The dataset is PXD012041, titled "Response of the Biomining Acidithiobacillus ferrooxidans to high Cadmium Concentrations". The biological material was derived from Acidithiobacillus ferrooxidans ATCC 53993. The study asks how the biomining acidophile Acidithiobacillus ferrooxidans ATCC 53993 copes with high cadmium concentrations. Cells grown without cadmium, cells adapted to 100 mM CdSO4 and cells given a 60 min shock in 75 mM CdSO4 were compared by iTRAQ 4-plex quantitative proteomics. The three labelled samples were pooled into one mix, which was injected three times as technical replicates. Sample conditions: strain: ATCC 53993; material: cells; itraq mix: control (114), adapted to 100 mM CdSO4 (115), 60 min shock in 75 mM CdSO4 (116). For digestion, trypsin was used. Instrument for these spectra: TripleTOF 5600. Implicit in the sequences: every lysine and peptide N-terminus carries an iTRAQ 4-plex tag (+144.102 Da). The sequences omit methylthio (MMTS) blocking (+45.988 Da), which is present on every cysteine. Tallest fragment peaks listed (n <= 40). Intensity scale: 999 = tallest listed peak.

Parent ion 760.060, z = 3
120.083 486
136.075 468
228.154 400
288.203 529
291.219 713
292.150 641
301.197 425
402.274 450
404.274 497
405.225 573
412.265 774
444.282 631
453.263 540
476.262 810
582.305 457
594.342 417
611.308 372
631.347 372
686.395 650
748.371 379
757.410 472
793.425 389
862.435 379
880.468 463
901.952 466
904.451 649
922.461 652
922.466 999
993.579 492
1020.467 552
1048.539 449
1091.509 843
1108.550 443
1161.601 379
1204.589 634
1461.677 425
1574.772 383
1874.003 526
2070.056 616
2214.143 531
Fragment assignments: 136.075 [imm Y] | 288.203 [y2] | 405.225 [b2] | 412.265 [b3-CH4SO] | 453.263 [internal PILE] | 476.262 [b3] | 582.305 [internal PILEE] | 611.308 [y10²⁺] | 686.395 [b5] | 793.425 [y6] | 901.952 [y15²⁺] | 904.451 [y7-H2O] | 922.466 [y7] | 1020.467 [y8-NH3] | 1091.509 [y9-NH3] | 1108.550 [y9] | 1204.589 [y10-NH3] | 1461.677 [y12-H2O] | 1574.772 [y13-H2O]
Best match: M[+15.9949]IAPILEEIADEYADRLR, almost certain
PTMs: oxidation on M1
Formula: C97[13C]3H164N25[15N]O32S
Calculated monoisotopic mass: 2277.1797 Da
Intensity explained: 51%
Protein: Thioredoxin (DN052_04375, A0A1S6GPA7)
Taxon: Acidithiobacillus ferrooxidans
Measured neutral mass: 2277.158 Da